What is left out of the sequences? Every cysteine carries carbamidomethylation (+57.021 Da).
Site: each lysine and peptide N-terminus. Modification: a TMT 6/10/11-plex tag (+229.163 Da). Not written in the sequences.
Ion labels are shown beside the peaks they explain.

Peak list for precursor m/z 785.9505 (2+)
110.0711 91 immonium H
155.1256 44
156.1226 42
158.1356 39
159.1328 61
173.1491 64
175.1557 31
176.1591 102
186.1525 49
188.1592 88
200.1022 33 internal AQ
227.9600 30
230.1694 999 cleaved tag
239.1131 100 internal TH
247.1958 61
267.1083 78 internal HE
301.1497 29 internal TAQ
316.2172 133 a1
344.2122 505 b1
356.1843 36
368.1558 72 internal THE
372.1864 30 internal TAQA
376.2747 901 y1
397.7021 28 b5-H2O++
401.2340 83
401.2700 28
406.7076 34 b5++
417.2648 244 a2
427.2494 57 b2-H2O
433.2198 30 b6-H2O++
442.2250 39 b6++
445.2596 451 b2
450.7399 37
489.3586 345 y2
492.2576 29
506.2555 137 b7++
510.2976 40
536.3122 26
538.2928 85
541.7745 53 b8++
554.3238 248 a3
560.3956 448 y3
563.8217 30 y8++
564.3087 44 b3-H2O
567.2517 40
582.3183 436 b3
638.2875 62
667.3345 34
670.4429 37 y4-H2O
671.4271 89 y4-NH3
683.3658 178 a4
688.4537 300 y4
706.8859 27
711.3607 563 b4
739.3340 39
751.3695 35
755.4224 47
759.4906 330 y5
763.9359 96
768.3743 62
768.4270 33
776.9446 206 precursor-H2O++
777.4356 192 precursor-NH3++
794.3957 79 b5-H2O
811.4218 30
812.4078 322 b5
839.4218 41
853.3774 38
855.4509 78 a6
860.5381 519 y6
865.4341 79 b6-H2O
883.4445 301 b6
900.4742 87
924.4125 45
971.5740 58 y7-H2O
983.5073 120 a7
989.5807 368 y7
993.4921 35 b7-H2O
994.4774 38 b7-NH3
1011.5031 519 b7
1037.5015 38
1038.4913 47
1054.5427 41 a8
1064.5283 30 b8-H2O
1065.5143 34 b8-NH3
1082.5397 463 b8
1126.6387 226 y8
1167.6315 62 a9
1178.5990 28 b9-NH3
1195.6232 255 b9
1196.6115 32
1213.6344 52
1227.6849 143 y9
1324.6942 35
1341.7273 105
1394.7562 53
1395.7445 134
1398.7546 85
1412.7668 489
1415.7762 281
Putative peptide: NTHETAQAIK [0.99]
Modified residues: only the fixed ones; Formula: C62[13C]8H117N17[15N]2O21; Intensity explained: 79%; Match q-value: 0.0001; Source protein: Large ribosomal subunit protein uL22 (RpL17, Q9W3W8); Position in protein: 28-37; Protein's organism: Drosophila melanogaster

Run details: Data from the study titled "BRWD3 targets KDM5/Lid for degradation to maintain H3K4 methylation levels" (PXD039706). The sample material stems from Drosophila melanogaster. Proteolytic enzyme: trypsin. The mass spectrometer used was Orbitrap Fusion, with HCD as the fragmentation method.